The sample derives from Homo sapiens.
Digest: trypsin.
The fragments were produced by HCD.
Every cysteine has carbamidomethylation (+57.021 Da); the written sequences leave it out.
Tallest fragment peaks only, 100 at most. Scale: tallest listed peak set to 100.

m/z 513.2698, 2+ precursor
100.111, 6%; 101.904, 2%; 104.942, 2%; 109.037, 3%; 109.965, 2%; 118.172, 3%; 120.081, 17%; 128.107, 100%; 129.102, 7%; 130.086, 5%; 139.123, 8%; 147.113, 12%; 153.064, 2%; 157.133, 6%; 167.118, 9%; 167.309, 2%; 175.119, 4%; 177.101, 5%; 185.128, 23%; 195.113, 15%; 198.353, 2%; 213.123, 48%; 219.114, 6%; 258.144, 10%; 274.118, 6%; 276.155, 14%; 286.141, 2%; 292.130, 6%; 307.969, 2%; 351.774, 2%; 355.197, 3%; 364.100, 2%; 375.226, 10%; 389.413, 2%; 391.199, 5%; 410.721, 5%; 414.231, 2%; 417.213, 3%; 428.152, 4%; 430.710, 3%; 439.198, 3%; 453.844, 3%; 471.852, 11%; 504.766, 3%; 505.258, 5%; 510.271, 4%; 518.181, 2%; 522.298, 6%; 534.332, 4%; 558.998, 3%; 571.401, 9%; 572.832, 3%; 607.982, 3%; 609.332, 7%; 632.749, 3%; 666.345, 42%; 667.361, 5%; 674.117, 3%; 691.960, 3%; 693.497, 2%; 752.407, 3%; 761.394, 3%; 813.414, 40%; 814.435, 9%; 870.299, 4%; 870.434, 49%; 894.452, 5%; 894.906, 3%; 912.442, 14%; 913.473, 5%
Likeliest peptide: (ac)-IGFGSFVEK
P(correct): 90%
Close rivals: (ac)-LGFGSFVEK (10%)
These differ only by I and L, which have the same mass.
PTMs: acetylation on the N-terminus | Elemental formula: C49H72N10O14 | Theoretical neutral mass: 1024.5229 Da | Mass error: +2.0 ppm | Matched intensity: 67% | Bond coverage: 8 of 8 | Observed mass: 1024.525 Da
Annotated peaks under the best match: 120.081 is F immonium, 128.107 is a1, 129.102 is y1-H2O, 130.086 is y1-NH3, 147.113 is y1, 185.128 is a2, 195.113 is b2-H2O, 213.123 is b2, 258.144 is y2-H2O, 274.118 is int(FGS-H2O), 276.155 is y2, 292.130 is int(FGS), 375.226 is y3, 391.199 is int(GSFV), 417.213 is b4, 439.198 is int(FGSF), 522.298 is y4, 666.345 is y6, 813.414 is y7, 870.434 is y8